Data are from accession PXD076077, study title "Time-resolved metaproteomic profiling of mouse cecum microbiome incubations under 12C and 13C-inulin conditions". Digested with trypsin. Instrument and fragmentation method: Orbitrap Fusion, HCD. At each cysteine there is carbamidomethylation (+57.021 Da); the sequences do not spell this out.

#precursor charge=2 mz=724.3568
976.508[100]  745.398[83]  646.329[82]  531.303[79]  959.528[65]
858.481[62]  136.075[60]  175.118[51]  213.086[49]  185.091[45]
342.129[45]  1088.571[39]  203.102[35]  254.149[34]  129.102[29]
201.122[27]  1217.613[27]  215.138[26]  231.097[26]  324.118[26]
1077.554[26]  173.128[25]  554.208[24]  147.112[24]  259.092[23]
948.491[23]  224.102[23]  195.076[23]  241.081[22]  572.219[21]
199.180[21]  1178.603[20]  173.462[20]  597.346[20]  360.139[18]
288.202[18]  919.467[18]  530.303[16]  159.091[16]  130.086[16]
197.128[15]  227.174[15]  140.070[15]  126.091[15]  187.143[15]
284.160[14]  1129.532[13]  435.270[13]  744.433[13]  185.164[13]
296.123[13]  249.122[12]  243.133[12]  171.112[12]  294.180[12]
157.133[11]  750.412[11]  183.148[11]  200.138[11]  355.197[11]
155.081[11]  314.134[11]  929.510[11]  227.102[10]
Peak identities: 175.118 y1; 288.202 y2; 531.303 y4; 646.329 y5; 745.398 y6; 858.481 y7; 959.528 y8; 1088.571 y9; 1217.613 y10; 231.097 b2; 360.139 b3; 213.086 b2-H2O; 342.129 b3-H2O; 572.219 b5-H2O; 203.102 a2; 187.143 internal TL-CO; 197.128 internal TL-H2O; 215.138 internal TL; 241.081 internal EE-H2O; 259.092 internal EE; 159.091 Imm-W
Proposed sequence: ETEETLVDGWLR
Certainty: firm, 99%
Runners-up: none found
Molecular formula: C63H98N16O23; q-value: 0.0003; Residues whose order the peaks leave open: E1-T2, G9-W10